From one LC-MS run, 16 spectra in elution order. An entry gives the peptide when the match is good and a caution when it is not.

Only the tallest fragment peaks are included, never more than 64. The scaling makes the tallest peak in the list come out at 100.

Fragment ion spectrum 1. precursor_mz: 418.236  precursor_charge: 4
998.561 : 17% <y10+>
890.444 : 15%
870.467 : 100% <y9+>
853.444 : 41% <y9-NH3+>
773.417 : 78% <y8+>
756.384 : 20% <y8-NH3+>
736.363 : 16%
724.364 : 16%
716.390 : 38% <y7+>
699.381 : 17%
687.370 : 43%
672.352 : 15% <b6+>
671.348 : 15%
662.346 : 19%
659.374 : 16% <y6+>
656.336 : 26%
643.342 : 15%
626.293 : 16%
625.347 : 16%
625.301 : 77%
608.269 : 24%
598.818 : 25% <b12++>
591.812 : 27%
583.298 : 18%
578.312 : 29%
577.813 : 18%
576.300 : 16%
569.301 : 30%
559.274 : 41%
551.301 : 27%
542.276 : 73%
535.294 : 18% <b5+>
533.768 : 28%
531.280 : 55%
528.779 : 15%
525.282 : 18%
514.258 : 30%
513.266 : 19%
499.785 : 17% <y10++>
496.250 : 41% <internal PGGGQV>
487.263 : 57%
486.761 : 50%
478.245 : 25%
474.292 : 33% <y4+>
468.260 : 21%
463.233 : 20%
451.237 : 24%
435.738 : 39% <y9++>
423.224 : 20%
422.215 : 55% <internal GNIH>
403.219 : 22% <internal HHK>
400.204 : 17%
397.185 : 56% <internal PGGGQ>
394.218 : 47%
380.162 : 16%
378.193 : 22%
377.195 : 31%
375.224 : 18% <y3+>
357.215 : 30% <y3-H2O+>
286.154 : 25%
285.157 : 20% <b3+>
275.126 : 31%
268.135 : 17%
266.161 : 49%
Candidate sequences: {"LGNIHHKPGGGQVEVK": "98%"}
Calculated mass: 1668.9060 Da | Bonds covered: 9 of 15 | Organism: Homo sapiens | Residues the ladder does not order: L1-N3, I4-H5, G11-Q12, E14-K16

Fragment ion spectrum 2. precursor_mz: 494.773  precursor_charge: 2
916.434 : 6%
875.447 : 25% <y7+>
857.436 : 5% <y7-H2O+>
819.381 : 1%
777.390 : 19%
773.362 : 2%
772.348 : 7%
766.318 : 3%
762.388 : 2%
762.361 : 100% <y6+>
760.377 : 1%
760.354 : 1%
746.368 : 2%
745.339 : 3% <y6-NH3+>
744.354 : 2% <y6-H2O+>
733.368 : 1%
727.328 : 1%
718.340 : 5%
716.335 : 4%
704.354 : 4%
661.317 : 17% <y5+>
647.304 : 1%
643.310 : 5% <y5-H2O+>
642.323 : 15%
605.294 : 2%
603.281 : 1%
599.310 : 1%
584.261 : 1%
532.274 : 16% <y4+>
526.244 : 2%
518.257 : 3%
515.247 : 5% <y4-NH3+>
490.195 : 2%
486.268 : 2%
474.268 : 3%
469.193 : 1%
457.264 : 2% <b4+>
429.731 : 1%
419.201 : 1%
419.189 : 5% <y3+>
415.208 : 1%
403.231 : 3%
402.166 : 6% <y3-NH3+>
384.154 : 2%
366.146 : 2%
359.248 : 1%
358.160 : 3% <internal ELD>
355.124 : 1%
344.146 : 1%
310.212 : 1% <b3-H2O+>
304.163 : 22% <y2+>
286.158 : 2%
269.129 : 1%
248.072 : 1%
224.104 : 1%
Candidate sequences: {"IITELDER": "99%"}
Calculated mass: 987.5237 Da | Bonds covered: 6 of 7 | Organism: Homo sapiens | Residues the ladder does not order: E7-R8

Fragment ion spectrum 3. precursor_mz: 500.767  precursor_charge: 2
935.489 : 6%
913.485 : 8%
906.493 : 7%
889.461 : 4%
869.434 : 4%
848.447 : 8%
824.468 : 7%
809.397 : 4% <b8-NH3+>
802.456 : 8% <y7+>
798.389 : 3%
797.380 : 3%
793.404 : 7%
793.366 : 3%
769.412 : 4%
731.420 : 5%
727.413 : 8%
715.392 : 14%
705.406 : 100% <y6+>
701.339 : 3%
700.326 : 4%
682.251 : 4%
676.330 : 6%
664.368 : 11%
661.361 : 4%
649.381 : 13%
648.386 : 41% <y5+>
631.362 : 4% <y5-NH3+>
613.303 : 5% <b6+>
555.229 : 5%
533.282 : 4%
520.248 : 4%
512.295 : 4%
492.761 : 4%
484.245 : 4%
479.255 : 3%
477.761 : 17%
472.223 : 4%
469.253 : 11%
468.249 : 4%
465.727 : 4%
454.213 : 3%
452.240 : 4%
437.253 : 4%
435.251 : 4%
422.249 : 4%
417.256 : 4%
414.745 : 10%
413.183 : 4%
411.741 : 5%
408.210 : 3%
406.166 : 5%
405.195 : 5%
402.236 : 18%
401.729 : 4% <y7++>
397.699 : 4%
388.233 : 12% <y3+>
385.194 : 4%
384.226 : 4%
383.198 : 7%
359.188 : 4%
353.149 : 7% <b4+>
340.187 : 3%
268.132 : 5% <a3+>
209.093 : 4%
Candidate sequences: {"DT[Dehydrated]PGFIVNR": "55%", "D[Dehydrated]TPGFIVNR": "35%"}
The peaks do not settle the modification site.
Organism: Homo sapiens

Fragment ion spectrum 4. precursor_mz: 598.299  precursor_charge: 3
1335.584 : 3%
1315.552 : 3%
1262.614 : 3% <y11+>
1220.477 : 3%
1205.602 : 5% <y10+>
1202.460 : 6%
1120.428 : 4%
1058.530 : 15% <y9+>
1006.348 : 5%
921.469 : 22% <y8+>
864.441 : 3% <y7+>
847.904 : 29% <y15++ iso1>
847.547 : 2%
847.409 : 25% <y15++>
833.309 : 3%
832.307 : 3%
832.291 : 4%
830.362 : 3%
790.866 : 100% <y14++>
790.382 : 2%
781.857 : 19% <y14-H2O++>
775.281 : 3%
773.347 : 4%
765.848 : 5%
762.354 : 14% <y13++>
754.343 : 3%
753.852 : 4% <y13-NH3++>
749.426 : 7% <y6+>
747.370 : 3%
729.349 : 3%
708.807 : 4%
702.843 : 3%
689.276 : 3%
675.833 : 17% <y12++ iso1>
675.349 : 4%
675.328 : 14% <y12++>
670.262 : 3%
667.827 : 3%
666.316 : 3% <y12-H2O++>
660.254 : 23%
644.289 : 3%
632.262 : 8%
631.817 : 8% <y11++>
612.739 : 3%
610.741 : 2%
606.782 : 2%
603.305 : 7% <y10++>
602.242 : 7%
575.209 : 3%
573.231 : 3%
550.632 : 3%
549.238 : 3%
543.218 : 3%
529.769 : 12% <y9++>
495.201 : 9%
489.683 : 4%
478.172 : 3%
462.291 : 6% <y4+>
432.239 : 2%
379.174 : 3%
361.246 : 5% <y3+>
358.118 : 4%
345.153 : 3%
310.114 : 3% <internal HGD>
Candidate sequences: {"VIGC[Propionamide]SGFHGDC[Propionamide]LTLTK": "99%"}
Calculated mass: 1791.8648 Da | Bonds covered: 12 of 15 | Organism: Homo sapiens | Residues the ladder does not order: C11-L12, L14-K16

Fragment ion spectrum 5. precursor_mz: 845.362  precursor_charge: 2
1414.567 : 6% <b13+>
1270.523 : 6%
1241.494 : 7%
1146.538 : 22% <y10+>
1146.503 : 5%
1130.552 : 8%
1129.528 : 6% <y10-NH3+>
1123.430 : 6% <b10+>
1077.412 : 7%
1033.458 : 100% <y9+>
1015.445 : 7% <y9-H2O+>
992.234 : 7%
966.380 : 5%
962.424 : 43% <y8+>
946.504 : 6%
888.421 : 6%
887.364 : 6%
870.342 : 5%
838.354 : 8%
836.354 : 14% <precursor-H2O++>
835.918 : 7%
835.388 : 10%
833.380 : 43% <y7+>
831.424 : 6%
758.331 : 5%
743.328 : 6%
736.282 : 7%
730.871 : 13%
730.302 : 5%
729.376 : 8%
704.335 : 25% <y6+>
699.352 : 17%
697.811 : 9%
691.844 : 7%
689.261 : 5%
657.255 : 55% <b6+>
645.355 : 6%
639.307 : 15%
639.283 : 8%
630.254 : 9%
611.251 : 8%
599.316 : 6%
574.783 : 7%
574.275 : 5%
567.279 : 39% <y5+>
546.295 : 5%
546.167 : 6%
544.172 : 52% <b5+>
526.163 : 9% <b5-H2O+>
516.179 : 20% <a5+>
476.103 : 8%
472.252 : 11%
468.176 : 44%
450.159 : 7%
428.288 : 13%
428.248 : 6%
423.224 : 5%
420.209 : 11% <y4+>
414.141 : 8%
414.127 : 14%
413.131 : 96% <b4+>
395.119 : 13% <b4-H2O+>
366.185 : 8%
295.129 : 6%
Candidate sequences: {"[Glu->pyro-Glu]-EGEDMIAEEHFGSEK": "75%", "something unlisted": "25%"}

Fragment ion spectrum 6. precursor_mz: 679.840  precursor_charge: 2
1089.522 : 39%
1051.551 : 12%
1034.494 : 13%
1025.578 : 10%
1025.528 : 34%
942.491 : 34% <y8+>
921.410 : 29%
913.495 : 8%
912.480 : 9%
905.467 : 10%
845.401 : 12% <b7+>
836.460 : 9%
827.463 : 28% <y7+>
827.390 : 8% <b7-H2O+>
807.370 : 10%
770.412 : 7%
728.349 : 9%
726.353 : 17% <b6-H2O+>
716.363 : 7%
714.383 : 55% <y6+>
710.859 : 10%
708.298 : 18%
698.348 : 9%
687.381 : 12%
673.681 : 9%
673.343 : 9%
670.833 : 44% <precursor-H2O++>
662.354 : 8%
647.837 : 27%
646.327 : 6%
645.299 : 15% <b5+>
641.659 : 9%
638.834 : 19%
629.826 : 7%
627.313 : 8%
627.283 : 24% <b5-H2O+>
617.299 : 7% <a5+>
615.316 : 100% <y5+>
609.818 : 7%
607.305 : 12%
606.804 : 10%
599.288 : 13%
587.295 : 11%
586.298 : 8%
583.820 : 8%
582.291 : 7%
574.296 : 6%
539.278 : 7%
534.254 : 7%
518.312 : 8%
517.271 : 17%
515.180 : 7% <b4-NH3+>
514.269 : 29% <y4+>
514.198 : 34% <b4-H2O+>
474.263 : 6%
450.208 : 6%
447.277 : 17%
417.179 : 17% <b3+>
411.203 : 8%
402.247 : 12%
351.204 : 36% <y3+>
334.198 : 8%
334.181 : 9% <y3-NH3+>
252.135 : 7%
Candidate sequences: {"[Formyl]-EKMDLVTYFGK": "55%", "EK[Formyl]MDLVTYFGK": "25%", "something unlisted": "20%"}
The peaks do not settle the modification site.

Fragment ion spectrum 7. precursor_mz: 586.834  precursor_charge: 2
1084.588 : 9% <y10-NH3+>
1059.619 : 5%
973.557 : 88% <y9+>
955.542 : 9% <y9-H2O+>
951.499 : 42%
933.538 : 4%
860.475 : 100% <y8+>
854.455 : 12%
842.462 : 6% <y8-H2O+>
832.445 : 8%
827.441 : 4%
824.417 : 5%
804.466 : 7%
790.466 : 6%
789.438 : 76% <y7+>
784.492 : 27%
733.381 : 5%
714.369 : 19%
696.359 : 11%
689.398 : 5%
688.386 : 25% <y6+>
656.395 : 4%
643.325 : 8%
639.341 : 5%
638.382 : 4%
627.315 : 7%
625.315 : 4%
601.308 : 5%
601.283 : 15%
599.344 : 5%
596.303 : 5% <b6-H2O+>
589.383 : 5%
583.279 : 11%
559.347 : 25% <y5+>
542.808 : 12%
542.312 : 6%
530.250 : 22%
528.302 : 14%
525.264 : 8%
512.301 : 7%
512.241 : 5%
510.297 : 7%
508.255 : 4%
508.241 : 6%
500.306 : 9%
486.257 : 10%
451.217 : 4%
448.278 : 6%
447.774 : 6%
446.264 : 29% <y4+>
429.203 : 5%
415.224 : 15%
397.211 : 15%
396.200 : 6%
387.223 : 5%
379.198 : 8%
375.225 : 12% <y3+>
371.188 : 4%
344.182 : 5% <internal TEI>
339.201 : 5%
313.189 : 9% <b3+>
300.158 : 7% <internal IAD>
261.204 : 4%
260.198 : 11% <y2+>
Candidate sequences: {"AQLATEIADIK": "99%"}
Calculated mass: 1171.6449 Da | Bonds covered: 8 of 10 | Organism: Homo sapiens | Residues the ladder does not order: A1-Q2, I10-K11

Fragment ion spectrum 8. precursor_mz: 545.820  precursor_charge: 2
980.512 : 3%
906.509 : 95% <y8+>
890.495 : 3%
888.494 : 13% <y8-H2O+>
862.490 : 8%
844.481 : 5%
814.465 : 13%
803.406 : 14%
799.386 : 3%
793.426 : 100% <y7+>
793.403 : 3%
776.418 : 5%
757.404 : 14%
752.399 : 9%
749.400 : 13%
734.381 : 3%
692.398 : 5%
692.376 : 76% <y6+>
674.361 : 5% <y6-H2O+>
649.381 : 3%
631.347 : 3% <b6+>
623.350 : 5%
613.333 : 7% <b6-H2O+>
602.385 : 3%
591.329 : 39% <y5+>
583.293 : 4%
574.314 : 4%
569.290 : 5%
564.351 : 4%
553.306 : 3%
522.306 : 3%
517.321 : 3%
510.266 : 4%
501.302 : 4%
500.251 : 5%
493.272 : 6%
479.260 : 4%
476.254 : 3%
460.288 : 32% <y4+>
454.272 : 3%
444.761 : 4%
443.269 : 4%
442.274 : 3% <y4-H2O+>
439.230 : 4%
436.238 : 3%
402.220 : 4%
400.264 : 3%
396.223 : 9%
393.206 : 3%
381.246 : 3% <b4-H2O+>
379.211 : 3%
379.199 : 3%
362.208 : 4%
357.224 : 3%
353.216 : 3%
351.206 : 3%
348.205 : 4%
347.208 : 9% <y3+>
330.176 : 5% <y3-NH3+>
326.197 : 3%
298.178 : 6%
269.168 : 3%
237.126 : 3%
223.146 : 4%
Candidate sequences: {"AILTTMLATR": "99%"}
Calculated mass: 1089.6216 Da | Bonds covered: 6 of 9 | Residues the ladder does not order: A1-I2, A8-R10

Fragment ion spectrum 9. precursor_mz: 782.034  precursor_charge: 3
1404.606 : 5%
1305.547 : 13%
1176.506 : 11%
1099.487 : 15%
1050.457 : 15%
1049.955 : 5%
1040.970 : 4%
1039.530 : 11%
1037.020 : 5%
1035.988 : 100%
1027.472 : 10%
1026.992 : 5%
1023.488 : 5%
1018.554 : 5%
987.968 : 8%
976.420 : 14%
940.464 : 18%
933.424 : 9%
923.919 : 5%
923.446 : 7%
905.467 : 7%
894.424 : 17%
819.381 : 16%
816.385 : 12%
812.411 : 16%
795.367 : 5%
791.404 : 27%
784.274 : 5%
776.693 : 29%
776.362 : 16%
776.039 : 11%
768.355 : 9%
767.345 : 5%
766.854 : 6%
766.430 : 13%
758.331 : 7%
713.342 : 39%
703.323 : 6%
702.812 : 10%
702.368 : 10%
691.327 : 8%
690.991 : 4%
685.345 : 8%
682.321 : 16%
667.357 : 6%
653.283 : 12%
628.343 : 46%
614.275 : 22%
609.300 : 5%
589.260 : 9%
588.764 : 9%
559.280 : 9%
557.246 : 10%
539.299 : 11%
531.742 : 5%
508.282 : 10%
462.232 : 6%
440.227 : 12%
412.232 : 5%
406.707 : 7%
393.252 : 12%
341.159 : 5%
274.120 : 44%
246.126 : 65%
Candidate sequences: unidentified

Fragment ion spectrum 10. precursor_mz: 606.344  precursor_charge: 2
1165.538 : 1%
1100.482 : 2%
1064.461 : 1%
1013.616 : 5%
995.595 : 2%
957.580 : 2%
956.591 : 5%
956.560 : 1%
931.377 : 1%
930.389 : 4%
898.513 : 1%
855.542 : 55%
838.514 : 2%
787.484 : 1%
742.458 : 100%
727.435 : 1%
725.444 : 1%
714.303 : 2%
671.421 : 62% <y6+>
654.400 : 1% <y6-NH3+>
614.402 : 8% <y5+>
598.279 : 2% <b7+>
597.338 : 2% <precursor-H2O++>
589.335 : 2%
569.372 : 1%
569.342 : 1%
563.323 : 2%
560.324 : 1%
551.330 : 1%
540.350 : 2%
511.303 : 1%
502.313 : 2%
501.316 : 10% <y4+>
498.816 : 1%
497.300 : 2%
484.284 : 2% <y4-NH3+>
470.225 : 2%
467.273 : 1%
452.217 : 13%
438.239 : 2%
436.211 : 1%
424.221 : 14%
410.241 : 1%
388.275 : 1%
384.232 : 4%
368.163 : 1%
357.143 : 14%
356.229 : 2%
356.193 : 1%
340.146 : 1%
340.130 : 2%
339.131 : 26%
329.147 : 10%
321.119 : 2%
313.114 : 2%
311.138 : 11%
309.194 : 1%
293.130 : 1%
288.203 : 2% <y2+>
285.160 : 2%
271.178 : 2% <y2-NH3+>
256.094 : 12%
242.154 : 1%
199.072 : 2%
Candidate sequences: {"DAGTIT[Dehydrated]GLNVLR": "15%", "DAGT[Dehydrated]ITGLNVLR": "10%", "D[Dehydrated]AGTITGLNVLR": "5%", "something unlisted": "70%"}
The peaks do not settle the modification site.

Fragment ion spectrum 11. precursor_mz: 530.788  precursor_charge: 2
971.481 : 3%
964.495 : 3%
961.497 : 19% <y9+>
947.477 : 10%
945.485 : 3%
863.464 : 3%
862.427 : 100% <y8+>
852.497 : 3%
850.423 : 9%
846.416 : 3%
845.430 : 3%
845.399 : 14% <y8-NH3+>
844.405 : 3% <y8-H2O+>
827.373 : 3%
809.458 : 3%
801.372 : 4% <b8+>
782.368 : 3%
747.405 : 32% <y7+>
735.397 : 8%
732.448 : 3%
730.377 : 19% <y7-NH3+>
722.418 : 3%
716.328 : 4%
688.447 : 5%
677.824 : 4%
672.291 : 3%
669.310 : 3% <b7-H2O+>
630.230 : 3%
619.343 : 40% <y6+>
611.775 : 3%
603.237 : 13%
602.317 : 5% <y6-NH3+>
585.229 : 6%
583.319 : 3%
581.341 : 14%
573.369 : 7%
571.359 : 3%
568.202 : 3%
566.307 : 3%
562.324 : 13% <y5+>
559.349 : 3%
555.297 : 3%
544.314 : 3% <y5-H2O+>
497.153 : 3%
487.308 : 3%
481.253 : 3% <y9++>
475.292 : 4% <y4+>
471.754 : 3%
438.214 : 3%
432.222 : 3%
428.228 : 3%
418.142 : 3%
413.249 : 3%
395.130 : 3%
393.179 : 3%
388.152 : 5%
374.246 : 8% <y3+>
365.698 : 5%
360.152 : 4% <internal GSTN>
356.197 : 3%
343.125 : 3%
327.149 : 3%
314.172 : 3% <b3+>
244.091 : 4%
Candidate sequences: {"VVDQGSTNLK": "99%"}
Calculated mass: 1059.5560 Da | Bonds covered: 8 of 9 | Organism: Homo sapiens | Residues the ladder does not order: L9-K10

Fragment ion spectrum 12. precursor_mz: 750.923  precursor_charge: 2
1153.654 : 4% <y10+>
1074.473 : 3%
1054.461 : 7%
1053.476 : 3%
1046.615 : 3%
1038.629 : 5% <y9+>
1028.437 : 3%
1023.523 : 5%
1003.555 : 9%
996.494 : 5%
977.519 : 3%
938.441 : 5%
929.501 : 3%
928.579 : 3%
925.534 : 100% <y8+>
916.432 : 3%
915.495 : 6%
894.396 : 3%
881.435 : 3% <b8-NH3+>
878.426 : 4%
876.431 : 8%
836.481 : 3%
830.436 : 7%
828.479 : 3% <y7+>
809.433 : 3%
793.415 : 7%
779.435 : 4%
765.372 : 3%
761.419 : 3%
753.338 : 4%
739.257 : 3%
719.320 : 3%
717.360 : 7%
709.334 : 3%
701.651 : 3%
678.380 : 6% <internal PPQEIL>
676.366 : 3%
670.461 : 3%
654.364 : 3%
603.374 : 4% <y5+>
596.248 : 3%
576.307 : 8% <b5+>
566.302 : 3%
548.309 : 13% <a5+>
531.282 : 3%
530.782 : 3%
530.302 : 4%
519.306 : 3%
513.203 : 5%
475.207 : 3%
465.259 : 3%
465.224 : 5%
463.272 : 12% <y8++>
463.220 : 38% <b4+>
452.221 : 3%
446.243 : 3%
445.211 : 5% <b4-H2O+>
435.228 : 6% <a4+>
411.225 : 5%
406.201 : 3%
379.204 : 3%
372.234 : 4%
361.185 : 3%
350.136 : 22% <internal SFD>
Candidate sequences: {"ISFDIPPQEILTK": "80%", "something unlisted": "20%"}

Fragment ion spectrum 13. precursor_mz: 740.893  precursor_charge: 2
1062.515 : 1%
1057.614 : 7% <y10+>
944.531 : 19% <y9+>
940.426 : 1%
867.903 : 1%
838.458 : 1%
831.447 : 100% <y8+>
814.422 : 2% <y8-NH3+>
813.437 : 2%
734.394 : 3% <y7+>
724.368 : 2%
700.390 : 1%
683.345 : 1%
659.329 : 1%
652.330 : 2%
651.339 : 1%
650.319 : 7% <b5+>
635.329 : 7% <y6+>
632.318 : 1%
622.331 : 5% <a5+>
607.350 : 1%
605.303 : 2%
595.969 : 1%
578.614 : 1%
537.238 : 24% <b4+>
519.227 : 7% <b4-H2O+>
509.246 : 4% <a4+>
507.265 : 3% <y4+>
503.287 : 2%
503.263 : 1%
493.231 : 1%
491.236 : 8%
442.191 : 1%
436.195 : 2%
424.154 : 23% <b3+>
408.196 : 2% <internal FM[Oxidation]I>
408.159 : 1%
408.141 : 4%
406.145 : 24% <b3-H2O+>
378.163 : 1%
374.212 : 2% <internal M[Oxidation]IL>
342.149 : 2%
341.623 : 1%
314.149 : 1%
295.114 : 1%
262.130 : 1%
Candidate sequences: {"EFM[Oxidation]ILPVGAANFR": "99%"}
Calculated mass: 1479.7544 Da | Bonds covered: 6 of 12 | Organism: Homo sapiens | Residues the ladder does not order: E1-M3, G8-A9, A10-R13

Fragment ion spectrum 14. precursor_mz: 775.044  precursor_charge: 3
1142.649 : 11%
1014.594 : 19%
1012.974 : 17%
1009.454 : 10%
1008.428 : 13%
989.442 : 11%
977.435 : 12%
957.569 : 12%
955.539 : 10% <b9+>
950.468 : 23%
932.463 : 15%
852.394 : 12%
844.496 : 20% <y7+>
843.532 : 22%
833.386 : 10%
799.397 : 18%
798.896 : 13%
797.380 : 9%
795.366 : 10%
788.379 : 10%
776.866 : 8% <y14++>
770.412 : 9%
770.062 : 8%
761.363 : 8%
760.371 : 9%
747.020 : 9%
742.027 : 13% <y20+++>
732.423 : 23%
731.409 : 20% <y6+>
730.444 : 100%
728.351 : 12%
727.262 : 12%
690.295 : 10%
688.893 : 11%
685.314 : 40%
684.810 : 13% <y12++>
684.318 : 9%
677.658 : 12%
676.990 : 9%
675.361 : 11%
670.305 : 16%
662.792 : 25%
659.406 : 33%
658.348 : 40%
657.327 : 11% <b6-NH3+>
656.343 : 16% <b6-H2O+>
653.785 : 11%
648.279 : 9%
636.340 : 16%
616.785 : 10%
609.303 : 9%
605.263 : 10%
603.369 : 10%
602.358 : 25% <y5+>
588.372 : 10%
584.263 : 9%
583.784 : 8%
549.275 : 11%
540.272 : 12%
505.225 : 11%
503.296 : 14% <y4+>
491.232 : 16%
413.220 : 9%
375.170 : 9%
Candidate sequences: {"VSLPNYPAIPSDATLEVQSLR, carrying an iron(III) ion in place of three protons (+52.911 Da) at an undetermined site": "40%", "something unlisted": "60%"}

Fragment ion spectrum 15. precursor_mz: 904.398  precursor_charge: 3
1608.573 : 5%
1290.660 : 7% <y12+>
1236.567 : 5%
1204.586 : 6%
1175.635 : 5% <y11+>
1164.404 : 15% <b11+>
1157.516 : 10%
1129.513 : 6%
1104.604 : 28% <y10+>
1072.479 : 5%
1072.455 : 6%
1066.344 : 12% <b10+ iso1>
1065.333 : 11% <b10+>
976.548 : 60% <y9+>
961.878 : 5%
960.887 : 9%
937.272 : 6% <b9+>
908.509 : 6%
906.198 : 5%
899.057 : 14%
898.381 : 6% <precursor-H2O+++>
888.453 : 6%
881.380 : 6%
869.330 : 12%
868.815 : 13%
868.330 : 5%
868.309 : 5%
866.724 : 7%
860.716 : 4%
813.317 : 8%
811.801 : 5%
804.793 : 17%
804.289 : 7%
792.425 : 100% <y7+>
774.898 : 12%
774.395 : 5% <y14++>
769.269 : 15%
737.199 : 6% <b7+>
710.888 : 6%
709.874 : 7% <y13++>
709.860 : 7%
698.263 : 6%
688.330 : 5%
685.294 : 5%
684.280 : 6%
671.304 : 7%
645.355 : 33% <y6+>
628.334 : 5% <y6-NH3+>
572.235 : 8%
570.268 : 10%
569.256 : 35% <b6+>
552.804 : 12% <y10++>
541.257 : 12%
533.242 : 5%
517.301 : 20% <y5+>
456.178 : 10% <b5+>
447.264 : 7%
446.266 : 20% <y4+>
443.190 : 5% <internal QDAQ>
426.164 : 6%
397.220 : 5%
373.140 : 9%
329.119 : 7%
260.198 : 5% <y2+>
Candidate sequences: {"DPDAGIDEAQVEQDAQALFQAGELK with an iron(III) ion in place of three protons (+52.911 Da); the site is not settled": "90%"}
Organism: Homo sapiens

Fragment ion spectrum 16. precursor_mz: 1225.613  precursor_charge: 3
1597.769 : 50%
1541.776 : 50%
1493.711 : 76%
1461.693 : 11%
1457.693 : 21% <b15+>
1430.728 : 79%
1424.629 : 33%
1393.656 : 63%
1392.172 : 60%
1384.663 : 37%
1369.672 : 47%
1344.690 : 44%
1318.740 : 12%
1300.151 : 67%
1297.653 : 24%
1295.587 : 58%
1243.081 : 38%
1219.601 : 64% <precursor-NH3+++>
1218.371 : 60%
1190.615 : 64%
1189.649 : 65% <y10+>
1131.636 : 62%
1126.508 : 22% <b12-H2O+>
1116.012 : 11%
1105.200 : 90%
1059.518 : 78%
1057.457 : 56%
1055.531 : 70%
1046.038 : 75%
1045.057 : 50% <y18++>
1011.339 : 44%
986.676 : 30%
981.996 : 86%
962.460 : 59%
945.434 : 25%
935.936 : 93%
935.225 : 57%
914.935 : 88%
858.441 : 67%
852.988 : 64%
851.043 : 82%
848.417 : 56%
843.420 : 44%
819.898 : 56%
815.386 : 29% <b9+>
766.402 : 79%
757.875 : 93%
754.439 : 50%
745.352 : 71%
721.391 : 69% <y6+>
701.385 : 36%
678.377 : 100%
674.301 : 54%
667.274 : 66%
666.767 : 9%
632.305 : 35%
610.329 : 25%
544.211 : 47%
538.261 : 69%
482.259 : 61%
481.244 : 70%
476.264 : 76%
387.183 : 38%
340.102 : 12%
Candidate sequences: {"GLNDATTAAEEAEALQWVVGTEVEIINQQLADFK selected as M+1": "35%", "GLNDATTAAEEAEALQ[Deamidated]WVVGTEVEIINQQLADFK": "15%", "GLN[Deamidated]DATTAAEEAEALQWVVGTEVEIINQQLADFK": "5%", "something unlisted": "45%"}
Deamidation and a 13C precursor both add about 1 Da.

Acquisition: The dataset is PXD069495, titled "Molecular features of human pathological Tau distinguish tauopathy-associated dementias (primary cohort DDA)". Source organism: Homo sapiens. Conditions of this sample: material: cerebral cortex; clinical group: Alzheimer disease; extract: sarkosyl-insoluble fraction. Protease for the digest: trypsin. MS used: timsTOF Pro.